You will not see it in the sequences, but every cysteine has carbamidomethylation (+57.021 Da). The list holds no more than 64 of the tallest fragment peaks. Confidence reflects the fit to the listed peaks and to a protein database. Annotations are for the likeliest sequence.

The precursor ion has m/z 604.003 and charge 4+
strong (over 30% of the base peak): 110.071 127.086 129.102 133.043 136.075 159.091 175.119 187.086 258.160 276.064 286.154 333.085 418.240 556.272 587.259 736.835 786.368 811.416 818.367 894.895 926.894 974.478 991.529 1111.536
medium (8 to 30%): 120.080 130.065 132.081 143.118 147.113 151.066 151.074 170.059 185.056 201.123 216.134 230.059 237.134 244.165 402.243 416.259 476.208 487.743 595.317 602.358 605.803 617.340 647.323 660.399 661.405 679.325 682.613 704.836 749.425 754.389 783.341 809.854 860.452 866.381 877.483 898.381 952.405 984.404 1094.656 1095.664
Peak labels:
mz,ion
175.119,y1 +R
416.259,y3 +QL
617.340,y5 +SN
754.389,y6 +H
811.416,y7 +G
974.478,y8 +Y
487.743,y8++
1111.536,y9 +H
556.272,y9++
605.803,y10++ +V
679.325,y11++ +M(ox)
736.835,y12++ +D
818.367,y13++ +Y
898.381,y14++ +C
926.894,y15++ +G
984.404,y16++ +D
286.154,b2 +VW
647.323,y11-CH4SO++
704.836,y12-CH4SO++
786.368,y13-CH4SO++
809.854,y13-NH3++
866.381,y14-CH4SO++
894.895,y15-CH4SO++
952.405,y16-CH4SO++
258.160,a2
237.134,int. VH
276.064,int. CD
333.085,int. CDG
110.071,immonium H
133.043,immonium C(cam)
136.075,immonium Y
159.091,immonium W
Ranked matches:
1. VWCDGCYDM(ox)VHYGHSNQLR	0.99
Intensity explained: 59%
Bond coverage: 15 of 18
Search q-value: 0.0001

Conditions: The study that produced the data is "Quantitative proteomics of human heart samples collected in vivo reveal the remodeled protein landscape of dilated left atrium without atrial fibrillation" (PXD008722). Taxon: Homo sapiens. Experimental condition: material: right atrium biopsy; clinical group: mitral valve regurgitation; fraction: 2. Digestion enzyme: trypsin. Acquisition: HCD on Q Exactive.